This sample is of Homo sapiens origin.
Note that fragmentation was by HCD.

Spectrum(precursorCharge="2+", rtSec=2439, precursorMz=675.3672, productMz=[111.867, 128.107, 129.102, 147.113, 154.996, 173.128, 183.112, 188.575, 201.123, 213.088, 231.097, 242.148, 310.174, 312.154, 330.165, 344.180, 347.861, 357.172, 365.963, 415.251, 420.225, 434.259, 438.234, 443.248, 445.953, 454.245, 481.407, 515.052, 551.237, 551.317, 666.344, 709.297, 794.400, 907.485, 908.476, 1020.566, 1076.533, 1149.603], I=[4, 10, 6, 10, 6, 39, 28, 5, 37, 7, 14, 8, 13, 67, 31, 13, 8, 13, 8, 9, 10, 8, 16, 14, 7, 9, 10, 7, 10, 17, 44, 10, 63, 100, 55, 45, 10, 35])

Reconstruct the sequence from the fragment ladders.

For the precursor at m/z 675.3672 in charge state 2+, the neutral mass is 1348.720 Da.

y series, read from the C-terminus, beginning at water plus a proton (19.018):
y1 147.113: +128.095 = K
y2 310.174: +163.061 = Y
y3 438.234: +128.060 = Q
y4 551.317: +113.083 = L/I
y5 666.344: +115.027 = D
y6 794.400: +128.056 = Q
y7 907.485: +113.085 = L/I
y8 1020.566: +113.081 = L/I
y9 1149.603: +129.037 = E
The whole peptide (MH+) lies 200.12 above the last y ion, matching possibly L/I + S, or T + V

b ions read from the N-terminal end; the starting point is a proton (1.007):
b2 201.123: +200.116 = possibly L/I + S, or T + V
b3 330.165: +129.042 = E
b4 443.248: +113.083 = L/I

From these steps alone: {200.116}ELLQDLQYK. Read L as L or I.

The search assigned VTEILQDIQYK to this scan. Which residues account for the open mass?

The gap of 200.116 is VT, calculated 200.116.
Whole peptide: calculated 1348.724 Da, measured 1348.720.

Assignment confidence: 99%
Assignments:
- 147.11: y1
- 310.17: y2
- 438.23: y3
- 551.32: y4
- 666.34: y5
- 794.40: y6
- 907.49: y7
- 454.25: y7++
- 1020.57: y8
- 1149.60: y9
- 201.12: b2
- 330.17: b3
- 443.25: b4
- 129.10: y1-H2O
- 420.23: y3-H2O
- 183.11: b2-H2O
- 312.15: b3-H2O
- 173.13: a2
- 415.25: a4
- 213.09: internal-TE-H2O
- 231.10: internal-TE
- 242.15: internal-LQ
- 344.18: internal-TEI